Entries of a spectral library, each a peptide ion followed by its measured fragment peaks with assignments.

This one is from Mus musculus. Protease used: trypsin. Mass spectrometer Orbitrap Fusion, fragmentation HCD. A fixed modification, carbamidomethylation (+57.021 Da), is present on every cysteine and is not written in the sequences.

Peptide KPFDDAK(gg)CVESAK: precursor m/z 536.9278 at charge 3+
115.050;6
129.102;38 y1-18
130.086;10 y1-17
133.043;7 C(cam) immonium
141.102;16
147.113;21 y1
167.056;4
200.139;7 y2-18
217.133;11 int(PF-28)
218.151;9 y2
226.155;7 b2
232.111;8 int(CV-28)
245.129;5 int(PF)
249.160;5
260.106;7 int(CV)
260.197;13
277.154;11
299.061;26
305.182;29 y3
359.680;6
360.153;7 int(PFD)
389.149;5 int(CVE)
415.037;7
416.214;13 y4-18
421.217;4
434.224;33 y4
439.722;8
446.729;5
458.731;5 b7(2+)
468.235;7 y7(2+)
475.174;10
488.252;7 b4
492.259;8
493.240;6
498.913;7
517.919;6
528.269;12
533.293;38 y5
546.211;6
563.247;6
574.283;4
585.265;6 b5-18
586.255;6 b5-17
603.278;21 b5
635.290;6
657.301;5
673.329;8
674.315;33 b6
676.301;6 y6-17
683.820;20
691.341;65
693.324;100 y6
712.330;13
718.351;36
732.335;6 y12-17(2+)
740.842;16 y12(2+)
747.868;11
788.359;5 int(PFDDAK(gg))
802.415;4
846.410;14
859.433;5
916.453;7 b7
935.459;7 y7
1236.558;7 y10
Probability: 99%

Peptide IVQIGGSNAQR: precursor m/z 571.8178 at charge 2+
101.071;12 Q immonium
110.071;3
129.066;2
129.101;4
136.075;2
140.143;2
143.118;2
147.113;3
149.837;3
149.850;10
173.468;5
175.119;10 y1
185.165;29 a2
196.144;4
197.128;6
213.159;13 b2
214.156;10 int(QI-28)
225.123;2
228.133;10 int(VQ)
242.148;2 int(QI)
244.166;3
268.136;2
286.149;2 y2-17
288.203;2
303.177;3 y2
310.175;2
328.149;2
336.167;2 y7-18(2+)
341.217;32 b3
369.211;2
374.216;3 y3
388.285;2
394.255;2
405.127;2
410.633;2
442.010;2
456.734;23 y9-18(2+)
486.301;4
488.260;5 y4
539.245;2
550.272;2
552.890;2
554.303;2
575.290;5 y5
577.283;2
603.313;4
604.287;2
632.308;15 y6
655.279;2
672.306;5 y7-17
688.377;2
689.332;100 y7
691.322;2
707.366;2
726.788;2
731.123;2
785.396;2 y8-17
802.241;2
802.417;66 y8
888.737;2
912.462;3 y9-18
913.452;16 y9-17
930.475;43 y9
1029.539;4 y10
Probability: 99%

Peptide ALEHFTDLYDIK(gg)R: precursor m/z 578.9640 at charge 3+
104.052;4
110.071;8 H immonium
120.081;6 F immonium
129.102;5
133.086;4
136.076;74 Y immonium
157.133;14 a2
171.114;7
173.475;8
175.119;21 y1
185.129;7 b2
199.180;6
201.124;8
232.139;8
267.109;8 int(EH)
279.098;8 int(YD)
285.135;5 int(HF)
301.140;33
345.224;10
400.225;6
404.720;4 y5(2+)
407.691;4 b7(2+)
416.260;23
417.257;24 y2
451.229;10 b4
473.322;4
501.209;8 int(HFTD)
530.341;38 y3
547.302;42
570.302;5 a5
588.349;8
589.345;4
598.298;14 b5
605.274;4
612.244;4
628.340;5 y4-17
630.246;7
645.368;100 y4
656.408;4
699.348;6 b6
718.349;6
743.323;7
744.343;4
751.408;6
755.833;4
775.417;10
791.401;4 y5-17
796.363;8 b7-18
808.430;48 y5
814.373;77 b7
831.420;4
832.434;48 y12(2+)
899.462;10 a8
921.513;4 y6
927.458;35 b8
931.505;11
932.494;5
1018.535;20 y7-18
1019.525;11 y7-17
1020.512;4
1072.512;4 b9-18
1090.524;9 b9
1137.586;5 y8
1205.547;6 b10
Probability: 99%

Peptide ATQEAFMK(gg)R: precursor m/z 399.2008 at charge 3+
104.053;12 M immonium
110.060;11
110.071;9
115.050;10
119.081;15
120.081;100 F immonium
127.086;13
129.066;9
129.102;12
136.076;15
145.097;42 a2
147.113;7
155.081;16 b2-18
157.133;16
158.092;9 y1-17
173.092;26 b2
175.119;56 y1
191.118;13 int(AF-28)
195.076;20
201.087;6 int(EA)
212.103;26 int(TQ-18)
213.087;9
219.113;6 int(AF)
230.113;31 int(TQ)
240.098;19 int(QE-18)
241.081;14
246.141;8
258.108;12 int(QE)
283.140;12 b3-18
288.202;8
311.133;7 int(QEA-18)
312.117;12
319.676;13
329.145;8 int(QEA)
349.170;9
359.157;7 int(TQE)
360.235;32
382.207;78
410.710;6
416.261;6
417.257;47 y2
421.183;6
430.195;10 b4
434.255;8
446.228;6
446.722;11
474.262;12
474.740;13
491.276;51
503.249;17 y7-18(2+)
513.317;23
531.273;9 y3-17
548.297;86 y3
581.323;9
612.304;10
638.343;28
652.361;13
695.366;53 y4
709.381;24
766.403;57 y5
781.403;10
838.423;15
892.434;7
895.445;31 y6
Probability: 99%